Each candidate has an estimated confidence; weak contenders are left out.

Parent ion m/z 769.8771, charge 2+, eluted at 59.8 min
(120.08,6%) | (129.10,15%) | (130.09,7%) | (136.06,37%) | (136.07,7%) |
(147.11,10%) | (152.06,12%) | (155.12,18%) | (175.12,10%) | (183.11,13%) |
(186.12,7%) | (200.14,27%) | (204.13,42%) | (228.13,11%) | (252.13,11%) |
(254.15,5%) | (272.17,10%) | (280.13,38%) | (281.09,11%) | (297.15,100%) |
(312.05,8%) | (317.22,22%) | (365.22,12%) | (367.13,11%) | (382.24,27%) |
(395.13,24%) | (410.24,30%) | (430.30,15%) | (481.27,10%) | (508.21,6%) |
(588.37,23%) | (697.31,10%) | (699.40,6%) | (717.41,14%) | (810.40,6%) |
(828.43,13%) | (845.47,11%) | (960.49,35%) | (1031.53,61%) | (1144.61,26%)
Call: S[+79.9663]LNIADQEGTLLGK (confidence 0.99)
Modified residues: phosphorylation on S1; Formula: C62H108N17O26P; Calculated mass: 1537.7389 Da; Explained intensity: 72%; Bonds covered: 11 of 13; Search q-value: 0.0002
Assignments: y1-18 129.10, y1-17 130.09, y1 147.11, b2-98 183.11, y2-18 186.12, int. LN-28 200.14, y2 204.13, int. LN 228.13, b2 281.09, b3-98 297.15, y3 317.22, a3 367.13, b3 395.13, b4-98 410.24, y4 430.30, b5-98 481.27, b4 508.21, y6 588.37, y7-18 699.40, y7 717.41, y8-17 828.43, y8 845.47, y9 960.49, y10 1031.53, y11 1144.61

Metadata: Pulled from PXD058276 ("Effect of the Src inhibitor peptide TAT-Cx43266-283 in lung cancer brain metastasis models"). Sample species: Mus musculus. The study tests whether the Src inhibitor peptide TAT-Cx43266-283 acts against lung cancer brain metastasis, using cancer stem cells from the murine LLC lung cancer line in vitro and as intracranial implants in immunocompetent mice. Phosphoproteomics of cells or brain tumour tissue was used to find signalling pathways changed by the peptide. Cleaved with trypsin. The experiment used Q Exactive as its mass spectrometer.